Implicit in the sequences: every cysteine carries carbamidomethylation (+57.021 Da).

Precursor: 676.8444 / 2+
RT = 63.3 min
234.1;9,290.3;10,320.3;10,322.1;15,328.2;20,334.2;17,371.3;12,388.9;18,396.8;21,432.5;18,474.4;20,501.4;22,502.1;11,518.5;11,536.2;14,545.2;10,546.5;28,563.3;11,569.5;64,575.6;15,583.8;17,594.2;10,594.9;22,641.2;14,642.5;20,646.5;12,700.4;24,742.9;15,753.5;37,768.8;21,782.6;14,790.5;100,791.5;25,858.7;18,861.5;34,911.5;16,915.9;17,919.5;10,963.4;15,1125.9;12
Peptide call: WFTGAPFGVQSR (very likely, 90%)
Mods: none | Molecular formula: C64H89N17O16 | Monoisotopic mass: 1351.6673 Da | Bonds covered: 6 of 11 | Species: Sus scrofa | Observed mass: 1351.674 Da | Order not shown by the fragments: T3-G4, P6-F7, G8-V9, Q10-R12
Marked peaks:
234.1;9 = unknown,290.3;10 = unknown,320.3;10 = unknown,322.1;15 = unknown,328.2;20 = unknown,334.2;17 = b2,371.3;12 = unknown,388.9;18 = unknown,396.8;21 = unknown,432.5;18 = unknown,474.4;20 = b4-H2O,501.4;22 = unknown,502.1;11 = unknown,518.5;11 = unknown,536.2;14 = unknown,545.2;10 = b5-H2O,546.5;28 = y5,563.3;11 = b5,569.5;64 = unknown,575.6;15 = unknown,583.8;17 = y11++,594.2;10 = unknown,594.9;22 = unknown,641.2;14 = unknown,642.5;20 = unknown,646.5;12 = unknown,700.4;24 = unknown,742.9;15 = unknown,753.5;37 = unknown,768.8;21 = unknown,782.6;14 = unknown,790.5;100 = y7,791.5;25 = y7 isotope,858.7;18 = unknown,861.5;34 = y8,911.5;16 = unknown,915.9;17 = unknown,919.5;10 = unknown,963.4;15 = b9,1125.9;12 = unknown

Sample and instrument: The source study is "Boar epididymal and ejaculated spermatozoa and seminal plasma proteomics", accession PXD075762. Species: Sus scrofa domesticus. The study characterises the proteomes of boar epididymal spermatozoa, ejaculated spermatozoa and seminal plasma to identify seminal plasma proteins bound to ejaculated sperm. Pooled samples from several boars were separated by SDS-PAGE into 20 gel bands each, and each band was analysed by nanoLC-MS/MS, in technical triplicate for the sperm samples. Enzymatic digestion was performed using trypsin. How were the spectra acquired? On LTQ Orbitrap Velos, using CID. Fragment masses are of low resolution, good to about 0.5 m/z.